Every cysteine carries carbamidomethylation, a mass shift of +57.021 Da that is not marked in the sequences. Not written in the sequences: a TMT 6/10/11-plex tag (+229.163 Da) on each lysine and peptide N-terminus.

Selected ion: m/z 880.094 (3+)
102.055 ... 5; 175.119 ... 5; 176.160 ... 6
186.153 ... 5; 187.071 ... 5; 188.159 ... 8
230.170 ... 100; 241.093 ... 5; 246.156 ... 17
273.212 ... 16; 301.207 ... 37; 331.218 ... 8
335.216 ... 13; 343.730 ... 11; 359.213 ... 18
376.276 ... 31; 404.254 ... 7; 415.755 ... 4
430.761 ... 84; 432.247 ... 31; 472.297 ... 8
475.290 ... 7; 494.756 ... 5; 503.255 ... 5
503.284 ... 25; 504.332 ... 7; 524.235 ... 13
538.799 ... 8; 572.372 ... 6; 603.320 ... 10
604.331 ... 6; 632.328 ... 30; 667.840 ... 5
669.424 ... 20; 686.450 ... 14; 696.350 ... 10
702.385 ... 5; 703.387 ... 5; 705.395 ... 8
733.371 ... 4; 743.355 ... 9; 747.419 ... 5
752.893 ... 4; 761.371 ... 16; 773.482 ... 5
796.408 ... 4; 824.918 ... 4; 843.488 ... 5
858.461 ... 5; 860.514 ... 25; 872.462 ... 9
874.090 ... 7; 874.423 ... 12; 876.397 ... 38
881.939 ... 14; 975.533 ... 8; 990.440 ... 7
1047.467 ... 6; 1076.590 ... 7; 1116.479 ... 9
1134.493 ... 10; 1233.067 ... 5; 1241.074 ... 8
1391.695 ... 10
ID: AMAEEDNGSIGEETDSSPGRK
Est. probability: 0.99
Formula: C101[13C]8H178N28[15N]2O43S | Calculated mass: 2637.2594 Da | Explained intensity: 81% | Cleavages seen: 18 of 20 | Protein: Stromal interaction molecule 1 (Stim1, P70302) | Residues: 652-672 | Protein's organism: Mus musculus | Neutral mass: 2637.260 Da | Residues whose order the peaks leave open: P18-R20
Annotation:
230.170 whole tag
430.761 y6++
876.397 b6
301.207 b1
432.247 b2
376.276 y1
632.328 b4
503.284 b3
860.514 y6
669.424 y4-NH3
761.371 b5
273.212 a1
686.450 y4
881.939 y15++
335.216 y4-NH3++
874.423 parent-NH3+++
343.730 y4++
1134.493 b9
1391.695 y11
696.350 y11++
603.320 y9++
1116.479 b9-H2O
743.355 b5-H2O
975.533 y7
538.799 y8++
404.254 a2
990.440 b7
1076.590 y8
475.290 a3
874.090 parent-H2O+++
572.372 y3-NH3
1047.467 b8
604.331 a4
773.482 y5
187.071 internal-GE
843.488 y6-NH3
102.055 imm. E
667.840 y10++
824.918 y14++
796.408 y13++
733.371 a5
752.893 y12++

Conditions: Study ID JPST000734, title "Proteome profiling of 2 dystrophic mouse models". The sample was sourced from Mus musculus. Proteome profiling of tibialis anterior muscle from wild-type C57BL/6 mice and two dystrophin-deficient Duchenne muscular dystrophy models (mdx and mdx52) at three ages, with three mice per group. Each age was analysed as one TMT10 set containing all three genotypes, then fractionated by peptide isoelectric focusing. The sample: strain: C57BL/6 background; material: tibialis anterior muscle; health: mixed: healthy and Duchenne muscular dystrophy models; time: 80 weeks of age; multiplexed genotypes: wild type, mdx, mdx52 (3 mice each); fraction: IEF fraction 23. Cleavage enzyme: trypsin. Fragmentation: HCD; instrument: Q Exactive.